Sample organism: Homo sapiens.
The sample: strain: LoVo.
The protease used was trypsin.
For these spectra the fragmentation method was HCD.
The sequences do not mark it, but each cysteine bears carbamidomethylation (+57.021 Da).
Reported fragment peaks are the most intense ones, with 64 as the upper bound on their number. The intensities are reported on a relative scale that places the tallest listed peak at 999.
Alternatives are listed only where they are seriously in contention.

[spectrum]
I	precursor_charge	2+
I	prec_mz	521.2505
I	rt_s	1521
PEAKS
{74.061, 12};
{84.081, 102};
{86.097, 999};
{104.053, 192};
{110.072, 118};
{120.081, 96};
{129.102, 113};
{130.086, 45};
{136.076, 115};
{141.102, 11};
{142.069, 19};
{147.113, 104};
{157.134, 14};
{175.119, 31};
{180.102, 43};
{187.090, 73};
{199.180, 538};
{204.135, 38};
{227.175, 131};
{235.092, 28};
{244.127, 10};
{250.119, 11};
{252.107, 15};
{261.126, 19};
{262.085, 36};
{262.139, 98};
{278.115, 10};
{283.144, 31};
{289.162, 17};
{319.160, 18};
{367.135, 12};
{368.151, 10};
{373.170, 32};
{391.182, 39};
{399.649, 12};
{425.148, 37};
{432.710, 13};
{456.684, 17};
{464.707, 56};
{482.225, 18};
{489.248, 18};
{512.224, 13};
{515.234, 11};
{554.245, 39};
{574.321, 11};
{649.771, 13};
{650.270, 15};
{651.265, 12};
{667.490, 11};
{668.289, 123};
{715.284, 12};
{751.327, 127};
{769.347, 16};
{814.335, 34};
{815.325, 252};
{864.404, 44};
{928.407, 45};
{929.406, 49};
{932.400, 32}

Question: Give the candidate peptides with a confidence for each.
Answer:
1) LLM[Oxidation]NYEDK, probability 99%

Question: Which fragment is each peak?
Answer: y(1) (147.113) | y(2) (262.139) | y(3) (391.182) | y(4) (554.245) | y(5) (668.289) | y(6) (815.325) | y(7) (928.407) | y(7)++ (464.707) | b(2) (227.175) | y(1)-H2O (129.102) | y(1)-NH3 (130.086) | y(2)-H2O (244.127) | y(3)-H2O (373.170) | y(5)-NH3 (651.265) | y(6)-CH4SO (751.327) | y(6)-NH3++ (399.649) | y(7)-CH4SO (864.404) | y(7)-CH4SO++ (432.710) | a(2) (199.180) | precursor-CH4SO++ (489.248) | int NY-CO (250.119) | int LM[Oxidation] (261.126) | int M[Oxidation]N (262.085) | int NY (278.115) | int M[Oxidation]NY (425.148) | Imm-K-NH3 (84.081) | Imm-L/I (86.097) | Imm-M (104.053) | Imm-Y (136.076) | y(7) M+1 (929.406)

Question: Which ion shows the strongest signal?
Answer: It is Imm-L/I at m/z 86.097: the immonium ion of leucine or isoleucine.

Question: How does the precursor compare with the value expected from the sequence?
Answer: Calculated m/z: 521.2497; error: +1.5 ppm.